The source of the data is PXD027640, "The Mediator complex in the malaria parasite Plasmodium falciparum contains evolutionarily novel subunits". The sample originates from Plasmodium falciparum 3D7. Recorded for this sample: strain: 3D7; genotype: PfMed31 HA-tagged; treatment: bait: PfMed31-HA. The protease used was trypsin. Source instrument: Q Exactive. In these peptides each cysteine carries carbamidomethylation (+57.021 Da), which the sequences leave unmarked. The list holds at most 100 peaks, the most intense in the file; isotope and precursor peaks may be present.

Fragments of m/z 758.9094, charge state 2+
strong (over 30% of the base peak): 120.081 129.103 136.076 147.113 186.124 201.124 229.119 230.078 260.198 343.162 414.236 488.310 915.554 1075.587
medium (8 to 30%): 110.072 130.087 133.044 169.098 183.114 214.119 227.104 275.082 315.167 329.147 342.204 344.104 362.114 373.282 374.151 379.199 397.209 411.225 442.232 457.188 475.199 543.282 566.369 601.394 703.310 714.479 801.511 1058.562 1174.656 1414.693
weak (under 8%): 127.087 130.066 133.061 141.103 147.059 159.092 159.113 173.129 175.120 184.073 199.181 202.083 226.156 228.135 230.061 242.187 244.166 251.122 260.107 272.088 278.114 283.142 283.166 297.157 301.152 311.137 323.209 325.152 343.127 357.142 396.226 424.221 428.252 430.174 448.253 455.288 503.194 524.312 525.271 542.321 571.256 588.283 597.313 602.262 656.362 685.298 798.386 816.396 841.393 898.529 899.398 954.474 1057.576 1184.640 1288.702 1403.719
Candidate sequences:
1) LDNVCNSLIDILK, 90%
Modifications: only the fixed ones
Molecular formula: C65H113N17O22S
Theoretical neutral mass: 1515.7967 Da
Mass error: +5.0 ppm
Matched intensity: 71%
Measured neutral mass: 1515.804 Da
Residues the ladder does not order: none
Ions assigned: 147.113 [y1], 260.198 [y2], 373.282 [y3], 488.310 [y4], 601.394 [y5], 714.479 [y6], 801.511 [y7], 915.554 [y8], 1075.587 [y9], 1174.656 [y10], 1288.702 [y11], 1403.719 [y12], 229.119 [b2], 343.162 [b3], 442.232 [b4], 602.262 [b5], 129.103 [y1-H2O], 130.087 [y1-NH3], 242.187 [y2-H2O], 898.529 [y8-NH3], 1057.576 [y9-H2O], 1058.562 [y9-NH3], 325.152 [b3-H2O], 424.221 [b4-H2O], 899.398 [b8-NH3], 201.124 [a2], 315.167 [a3], 414.236 [a4], 184.073 [NS-H2O internal], 186.124 [NV-CO internal], 202.083 [NS internal], 214.119 [NV internal], 230.078 [DN internal], 260.107 [VC internal], 275.082 [CN internal], 329.147 [DNV internal], 342.204 [LID internal], 344.104 [CNS-H2O internal], 362.114 [CNS internal], 374.151 [NVC internal], 428.252 [NSLI internal], 455.288 [LIDI internal], 475.199 [CNSL internal], 133.044 [Imm-C(cam)]